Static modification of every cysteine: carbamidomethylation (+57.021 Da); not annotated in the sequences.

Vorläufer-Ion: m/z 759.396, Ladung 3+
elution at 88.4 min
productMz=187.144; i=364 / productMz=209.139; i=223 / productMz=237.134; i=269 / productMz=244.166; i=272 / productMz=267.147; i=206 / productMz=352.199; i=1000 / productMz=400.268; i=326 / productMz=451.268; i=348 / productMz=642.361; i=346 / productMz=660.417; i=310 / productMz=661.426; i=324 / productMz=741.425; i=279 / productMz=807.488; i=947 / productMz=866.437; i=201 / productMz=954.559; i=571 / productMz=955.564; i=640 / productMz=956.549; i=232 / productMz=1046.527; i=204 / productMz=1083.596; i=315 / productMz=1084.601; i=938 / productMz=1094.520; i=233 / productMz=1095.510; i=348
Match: TLHVIDADNDVEFFFLRPK
Reliability: 99%
Modified residues: none
Molecular formula: C106H158N26O30
Theoretical neutral mass: 2275.1637 Da
Share of listed intensity explained: 65%
Backbone bonds with an ion: 9 of 18
Neutral mass: 2275.166 Da
Stretches of unproven order: T1-H3, I5-D10, F15-L16, P18-K19
Matched peaks: a2 187.144, int. HV-CO 209.139, int. HV 237.134, y2 244.166, b3 352.199, y3 400.268, b4 451.268, y5 660.417, y6 807.488, y7 954.559, y7 M+1 955.564, y8 1083.596, b10 1094.520

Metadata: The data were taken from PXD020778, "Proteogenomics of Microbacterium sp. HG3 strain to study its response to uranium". The sample originates from Microbacterium sp. Recorded for this sample: strain: HG3. The peptides come from proteins digested with trypsin. The mass spectrometer used for acquisition was Q Exactive HF.